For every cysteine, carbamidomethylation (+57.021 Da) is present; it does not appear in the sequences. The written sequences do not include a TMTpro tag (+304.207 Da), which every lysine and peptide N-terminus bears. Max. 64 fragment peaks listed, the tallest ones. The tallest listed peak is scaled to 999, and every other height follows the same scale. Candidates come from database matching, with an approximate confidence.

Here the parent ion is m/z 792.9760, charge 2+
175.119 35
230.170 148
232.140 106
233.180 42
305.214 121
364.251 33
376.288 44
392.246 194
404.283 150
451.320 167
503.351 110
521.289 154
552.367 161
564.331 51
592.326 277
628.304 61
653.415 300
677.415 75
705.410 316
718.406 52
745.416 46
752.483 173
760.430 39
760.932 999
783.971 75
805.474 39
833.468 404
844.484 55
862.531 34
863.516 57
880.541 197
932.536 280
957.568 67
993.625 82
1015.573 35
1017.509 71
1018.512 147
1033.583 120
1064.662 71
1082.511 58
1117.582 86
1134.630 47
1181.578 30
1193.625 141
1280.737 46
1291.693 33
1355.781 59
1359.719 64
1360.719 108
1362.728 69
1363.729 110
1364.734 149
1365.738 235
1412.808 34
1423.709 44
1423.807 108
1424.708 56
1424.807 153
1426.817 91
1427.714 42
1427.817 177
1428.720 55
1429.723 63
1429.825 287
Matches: {"SEAIQVTTK": "99%"}
Modifications: only the fixed ones | Formula: C57[13C]14H123N13[15N]4O22 | Calculated monoisotopic mass: 1583.9380 Da | Matched intensity: 44% | Backbone bonds with an ion: 8 of 8 | Protein match: Dihydroxyacetone phosphate acyltransferase (GNPAT, O15228) | Protein positions: 546-554 | Taxon: Homo sapiens | Stretches of unproven order: none
Fragment annotation: 305.214 -> intact tag, 364.251 -> a(1), 392.246 -> b(1), 451.320 -> y(1), 521.289 -> b(2), 552.367 -> y(2), 564.331 -> a(3), 592.326 -> b(3), 653.415 -> y(3), 677.415 -> a(4), 705.410 -> b(4), 752.483 -> y(4), 783.971 -> parent-H2O 2+, 805.474 -> a(5), 833.468 -> b(5), 862.531 -> y(5)-H2O, 863.516 -> y(5)-NH3, 880.541 -> y(5), 932.536 -> b(6), 993.625 -> y(6), 1015.573 -> b(7)-H2O, 1033.583 -> b(7), 1064.662 -> y(7), 1134.630 -> b(8)

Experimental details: Origin (species): Homo sapiens. Recorded for this sample: strain: GSC456; material: glioblastoma stem cells; health: glioblastoma; fraction: 04. The proteins were cleaved with trypsin. The peptide ions were fragmented by HCD; the mass spectrometer was Orbitrap Fusion Lumos.